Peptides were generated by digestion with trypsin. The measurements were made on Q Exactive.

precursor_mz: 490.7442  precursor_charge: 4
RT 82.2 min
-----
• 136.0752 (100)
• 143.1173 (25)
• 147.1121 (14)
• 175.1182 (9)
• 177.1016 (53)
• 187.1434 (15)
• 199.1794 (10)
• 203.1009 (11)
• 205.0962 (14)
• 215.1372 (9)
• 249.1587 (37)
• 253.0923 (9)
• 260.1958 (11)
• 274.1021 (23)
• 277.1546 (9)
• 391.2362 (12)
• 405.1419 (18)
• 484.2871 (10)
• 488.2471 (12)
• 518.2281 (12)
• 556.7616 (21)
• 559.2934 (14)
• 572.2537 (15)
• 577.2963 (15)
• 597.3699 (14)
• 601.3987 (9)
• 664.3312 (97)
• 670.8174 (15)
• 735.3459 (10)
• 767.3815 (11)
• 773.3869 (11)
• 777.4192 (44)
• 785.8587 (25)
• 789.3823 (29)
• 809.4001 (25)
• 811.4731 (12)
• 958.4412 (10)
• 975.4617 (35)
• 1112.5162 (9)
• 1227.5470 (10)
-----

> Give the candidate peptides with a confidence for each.
  YLLTEIDHWNNEREK | 99%

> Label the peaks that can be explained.
136.0752 -> immonium Y; 147.1121 -> y1+; 187.1434 -> internal LT-CO; 215.1372 -> internal LT; 249.1587 -> a2+; 253.0923 -> internal DH; 277.1546 -> b2+; 556.7616 -> y8++; 670.8174 -> y10++; 735.3459 -> y11++; 785.8587 -> y12++; 789.3823 -> y6+; 958.4412 -> y7-NH3+; 975.4617 -> y7+; 1112.5162 -> y8+; 1227.5470 -> y9+

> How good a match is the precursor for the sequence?
Using the theoretical m/z of 490.7444, one obtains an error of -0.5 ppm.

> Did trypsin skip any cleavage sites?
It contains 1, located after R13.